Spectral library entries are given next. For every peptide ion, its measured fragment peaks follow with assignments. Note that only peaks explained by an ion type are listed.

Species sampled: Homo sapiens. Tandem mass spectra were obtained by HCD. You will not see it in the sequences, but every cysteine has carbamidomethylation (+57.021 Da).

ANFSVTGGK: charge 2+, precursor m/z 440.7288
120.081	37 "imm. F",
129.103	36 "y1-H2O",
130.086	25 "y1-NH3",
131.081	5 "internal TG-CO",
141.066	35 "internal TG-H2O",
147.113	29 "y1",
158.092	7 "a2",
159.077	8 "internal TG",
169.061	41 "b2-NH3",
186.087	63 "b2",
204.134	17 "y2",
240.132	4 "internal VTG-H2O",
258.144	8 "internal VTG",
261.156	58 "y3",
333.155	4 "b3",
344.191	5 "y4-H2O",
362.204	89 "y4",
403.163	4 "b4-NH3",
461.271	79 "y5",
548.305	94 "y6",
677.367	4 "y7-H2O",
695.373	100 "y7",
792.392	6 "y8-NH3",
809.411	8 "y8"
Est. probability: 0.99